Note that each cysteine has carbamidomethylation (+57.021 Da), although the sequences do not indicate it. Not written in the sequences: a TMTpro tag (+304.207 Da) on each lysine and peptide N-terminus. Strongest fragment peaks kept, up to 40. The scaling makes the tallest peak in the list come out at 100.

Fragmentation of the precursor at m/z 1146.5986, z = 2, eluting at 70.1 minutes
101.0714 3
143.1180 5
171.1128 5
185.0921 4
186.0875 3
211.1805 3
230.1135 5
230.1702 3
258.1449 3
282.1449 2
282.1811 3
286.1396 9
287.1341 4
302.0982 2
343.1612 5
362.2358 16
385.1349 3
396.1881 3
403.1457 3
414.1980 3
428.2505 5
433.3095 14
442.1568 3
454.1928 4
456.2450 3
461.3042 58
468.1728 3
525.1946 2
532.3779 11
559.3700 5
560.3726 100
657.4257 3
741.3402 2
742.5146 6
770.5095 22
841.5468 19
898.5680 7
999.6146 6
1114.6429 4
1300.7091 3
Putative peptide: GVVPLAGTDGETTTQGLDGLS
Confidence in the match: 99%
Modifications: only the fixed ones; Calculated mass: 2291.1817 Da; Share of listed intensity explained: 88%; Bond coverage: 10 of 20; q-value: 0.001; Protein: Fructose-bisphosphate aldolase C (ALDOC, P09972); Organism: Homo sapiens; Precursor neutral mass: 2291.183 Da; Residues the ladder does not order: G10-E11, T12-S21
Ions assigned: 362.2358 [b1] | 461.3042 [b2] | 560.3726 [b3] | 657.4257 [b4] | 770.5095 [b5] | 841.5468 [b6] | 898.5680 [b7] | 999.6146 [b8] | 1114.6429 [b9] | 1300.7091 [b11] | 258.1449 [y3-H2O] | 433.3095 [a2] | 532.3779 [a3] | 742.5146 [a5] | 143.1180 [int GL-CO] | 171.1128 [int GL] | 186.0875 [int QG] | 230.1135 [int TQ] | 282.1811 [int PLA] | 286.1396 [int GLD] | 287.1341 [int TQG] | 302.0982 [int DGE] | 343.1612 [int GLDG] | 403.1457 [int TDGE] | 414.1980 [int QGLD] | 101.0714 [Imm-Q]

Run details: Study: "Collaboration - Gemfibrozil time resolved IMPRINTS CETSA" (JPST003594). The sample is from Homo sapiens. Recorded for this sample: strain: PC3; fraction: 5. For digestion, trypsin was used. Fragmentation: HCD; instrument: Q Exactive.